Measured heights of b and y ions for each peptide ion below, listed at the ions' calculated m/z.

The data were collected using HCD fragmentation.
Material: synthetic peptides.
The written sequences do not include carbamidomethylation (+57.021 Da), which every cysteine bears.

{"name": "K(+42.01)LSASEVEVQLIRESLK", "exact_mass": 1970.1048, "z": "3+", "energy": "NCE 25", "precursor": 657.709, "ms2": [[147.113, 10, "y1"], [284.197, 110, "b2"], [371.229, 30, "b3"], [657.393, 110, "y11(2+)"], [721.914, 20, "y12(2+)"], [765.430, 70, "y13(2+)"], [800.949, 100, "y14(2+)"], [844.465, 1000, "y15(2+)"], [901.007, 120, "y16(2+)"]]}

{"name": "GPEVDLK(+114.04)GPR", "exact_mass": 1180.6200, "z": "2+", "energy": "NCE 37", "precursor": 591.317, "ms2": [[155.081, 470, "b2"], [175.119, 60, "y1"], [272.172, 70, "y2"], [284.124, 490, "b3"], [329.193, 290, "y3"], [383.193, 30, "b4"], [498.219, 20, "b5"], [562.807, 50, "y9(2+)"], [571.331, 250, "y4"], [611.304, 20, "b6"], [684.415, 520, "y5"], [799.442, 1000, "y6"], [898.510, 640, "y7"], [1027.553, 450, "y8"]]}

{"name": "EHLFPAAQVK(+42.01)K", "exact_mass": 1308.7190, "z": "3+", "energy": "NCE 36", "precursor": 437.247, "ms2": [[147.113, 100, "y1"], [159.113, 10, "y2(2+)"], [267.109, 530, "b2"], [312.661, 10, "b5(2+)"], [317.218, 660, "y2"], [380.193, 1000, "b3"], [416.287, 310, "y3"], [527.261, 520, "b4"], [544.345, 90, "y4"], [615.382, 160, "y5"], [624.314, 40, "b5"], [686.420, 40, "y6"], [695.351, 90, "b6"]]}

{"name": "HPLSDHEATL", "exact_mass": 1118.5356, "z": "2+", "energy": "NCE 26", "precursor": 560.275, "ms2": [[132.102, 40, "y1"], [233.150, 240, "y2"], [235.119, 290, "b2"], [304.187, 40, "y3"], [344.164, 90, "b6(2+)"], [348.203, 20, "b3"], [408.685, 660, "b7(2+)"], [433.229, 20, "y4"], [444.204, 1000, "b8(2+)"], [491.746, 460, "y9(2+)"], [494.728, 810, "b9(2+)"], [550.262, 60, "b5"], [570.288, 50, "y5"], [685.315, 10, "y6"], [687.321, 130, "b6"], [772.347, 70, "y7"], [816.363, 110, "b7"], [885.431, 190, "y8"], [887.401, 160, "b8"], [982.484, 470, "y9"], [988.448, 20, "b9"]]}

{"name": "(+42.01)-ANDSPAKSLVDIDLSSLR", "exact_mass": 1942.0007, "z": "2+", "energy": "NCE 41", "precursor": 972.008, "ms2": [[175.119, 420, "y1"], [228.098, 250, "b2"], [288.203, 70, "y2"], [343.125, 390, "b3"], [375.235, 70, "y3"], [430.157, 140, "b4"], [462.267, 110, "y4"], [575.351, 1000, "y5"], [690.378, 140, "y6"], [757.433, 20, "y14(2+)"], [803.462, 550, "y7"], [813.374, 30, "b8"], [918.489, 300, "y8"], [926.458, 20, "b9"], [1017.557, 220, "y9"], [1130.642, 180, "y10"], [1217.674, 480, "y11"], [1345.769, 100, "y12"], [1416.806, 90, "y13"], [1513.858, 130, "y14"]]}

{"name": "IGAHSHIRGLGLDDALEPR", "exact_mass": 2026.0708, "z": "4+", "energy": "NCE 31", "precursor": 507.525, "ms2": [[171.113, 40, "b2"], [175.119, 140, "y1"], [257.653, 50, "y4(2+)"], [272.172, 990, "y2"], [379.209, 50, "b4"], [401.214, 410, "y3"], [436.746, 20, "b8(2+)"], [443.246, 80, "b13(3+)"], [465.257, 30, "b9(2+)"], [466.241, 40, "b5"], [481.588, 90, "b14(3+)"], [514.298, 600, "y4"], [521.799, 50, "b10(2+)"], [550.310, 270, "b11(2+)"], [585.336, 160, "y5"], [595.983, 20, "y16(3+)"], [603.300, 40, "b6"], [606.852, 120, "b12(2+)"], [638.670, 70, "y18(3+)"], [664.365, 270, "b13(2+)"], [700.362, 100, "y6"], [716.384, 20, "b7"], [721.879, 1000, "b14(2+)"], [757.397, 370, "b15(2+)"], [781.426, 20, "y14(2+)"], [813.939, 30, "b16(2+)"], [815.389, 30, "y7"], [824.942, 20, "y15(2+)"], [872.485, 10, "b8"]]}

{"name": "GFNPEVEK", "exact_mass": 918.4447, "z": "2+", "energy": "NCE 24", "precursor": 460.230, "ms2": [[147.113, 30, "y1"], [205.097, 390, "b2"], [276.155, 30, "y2"], [301.163, 80, "y5(2+)"], [319.140, 100, "b3"], [358.185, 170, "y6(2+)"], [375.224, 70, "y3"], [431.719, 10, "y7(2+)"], [504.266, 40, "y4"], [601.319, 1000, "y5"], [715.362, 890, "y6"]]}

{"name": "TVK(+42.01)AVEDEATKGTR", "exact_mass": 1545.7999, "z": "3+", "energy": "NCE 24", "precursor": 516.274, "ms2": [[201.123, 140, "b2"], [317.188, 10, "y6(2+)"], [333.188, 20, "y3"], [371.229, 80, "b3"], [381.709, 30, "y7(2+)"], [439.222, 20, "y8(2+)"], [442.266, 20, "b4"], [461.283, 10, "y4"], [503.744, 70, "y9(2+)"], [553.278, 140, "y10(2+)"], [562.331, 10, "y5"], [588.796, 450, "y11(2+)"], [673.849, 1000, "y12(2+)"], [723.383, 20, "y13(2+)"], [762.410, 10, "y7"], [877.437, 20, "y8"], [1006.480, 20, "y9"], [1105.548, 20, "y10"]]}

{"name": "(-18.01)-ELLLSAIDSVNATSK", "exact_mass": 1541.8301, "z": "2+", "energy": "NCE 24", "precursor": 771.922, "ms2": [[147.113, 40, "y1"], [234.145, 130, "y2"], [335.193, 140, "y3"], [338.207, 540, "b3"], [406.230, 60, "y4"], [451.292, 740, "b4"], [503.264, 20, "y10(2+)"], [538.324, 330, "b5"], [546.780, 30, "y11(2+)"], [603.322, 200, "y12(2+)"], [609.361, 250, "b6"], [619.341, 100, "y6"], [659.864, 90, "y13(2+)"], [706.373, 240, "y7"], [722.445, 220, "b7"], [821.400, 990, "y8"], [837.472, 20, "b8"], [924.504, 40, "b9"], [934.484, 800, "y9"], [1005.521, 710, "y10"], [1092.553, 1000, "y11"], [1205.637, 70, "y12"], [1208.652, 100, "b12"]]}

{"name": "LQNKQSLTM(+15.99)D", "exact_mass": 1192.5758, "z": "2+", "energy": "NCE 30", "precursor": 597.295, "ms2": [[134.045, 20, "y1"], [242.150, 800, "b2"], [281.080, 1000, "y2"], [356.193, 100, "b3"], [382.128, 800, "y3"], [406.735, 20, "b7(2+)"], [484.288, 60, "b4"], [495.212, 90, "y4"], [530.776, 90, "b9(2+)"], [540.753, 130, "y9(2+)"], [582.244, 90, "y5"], [612.346, 200, "b5"], [699.378, 160, "b6"], [710.303, 80, "y6"], [812.462, 310, "b7"], [838.398, 160, "y7"], [913.510, 200, "b8"], [952.440, 900, "y8"], [1080.499, 50, "y9"]]}

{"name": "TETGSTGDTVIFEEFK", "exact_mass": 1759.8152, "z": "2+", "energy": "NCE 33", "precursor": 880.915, "ms2": [[147.113, 140, "y1"], [231.098, 1000, "b2"], [294.181, 380, "y2"], [332.145, 140, "b3"], [389.167, 60, "b4"], [423.224, 190, "y3"], [476.199, 30, "b5"], [552.266, 290, "y4"], [699.335, 620, "y5"], [749.295, 20, "b8"], [812.419, 420, "y6"], [911.487, 140, "y7"], [1012.535, 160, "y8"], [1127.562, 90, "y9"], [1184.583, 290, "y10"], [1285.631, 180, "y11"], [1372.663, 80, "y12"], [1429.685, 140, "y13"], [1530.732, 120, "y14"]]}

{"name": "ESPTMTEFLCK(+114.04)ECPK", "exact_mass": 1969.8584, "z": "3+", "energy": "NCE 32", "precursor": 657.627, "ms2": [[147.113, 140, "y1"], [217.082, 140, "b2"], [244.166, 390, "y2"], [388.192, 50, "y5(2+)"], [404.196, 300, "y3"], [468.207, 280, "y6(2+)"], [524.749, 150, "y7(2+)"], [533.239, 360, "y4"], [598.284, 150, "y8(2+)"], [662.805, 70, "y9(2+)"], [713.329, 210, "y10(2+)"], [775.377, 410, "y5"], [778.849, 100, "y11(2+)"], [829.373, 90, "y12(2+)"], [877.899, 180, "y13(2+)"], [935.407, 1000, "y6"], [1048.491, 390, "y7"], [1195.560, 350, "y8"], [1324.602, 120, "y9"], [1425.650, 130, "y10"], [1556.691, 40, "y11"]]}

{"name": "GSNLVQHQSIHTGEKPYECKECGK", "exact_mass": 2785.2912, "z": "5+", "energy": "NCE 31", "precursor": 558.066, "ms2": [[145.061, 517, "b2"], [147.113, 191, "y1"], [204.134, 169, "y2"], [259.104, 225, "b3"], [364.165, 303, "y3"], [372.188, 112, "b4"], [390.835, 56, "y9(3+)"], [391.170, 371, "y6(2+)"], [471.256, 67, "b5"], [493.208, 135, "y4"], [495.555, 45, "y12(3+)"], [529.238, 124, "y13(3+)"], [537.223, 79, "y8(2+)"], [574.924, 360, "y14(3+)"], [585.750, 405, "y9(2+)"], [612.619, 56, "y15(3+)"], [621.302, 259, "y5"], [626.315, 101, "b17(3+)"], [641.629, 169, "y16(3+)"], [649.797, 214, "y10(2+)"], [684.316, 247, "y17(3+)"], [714.318, 112, "y11(2+)"], [730.002, 1000, "y18(3+)"], [742.829, 270, "y12(2+)"], [772.688, 146, "y19(3+)"], [781.333, 202, "y6"], [793.353, 629, "y13(2+)"], [805.711, 382, "y20(3+)"], [808.385, 67, "b21(3+)"], [861.882, 270, "y14(2+)"], [864.432, 67, "b8"], [881.420, 56, "y22(3+)"], [910.376, 180, "y7"], [918.424, 112, "y15(2+)"], [961.940, 157, "y16(2+)"], [1025.970, 112, "y17(2+)"], [1073.439, 79, "y8"], [1170.492, 326, "y9"]]}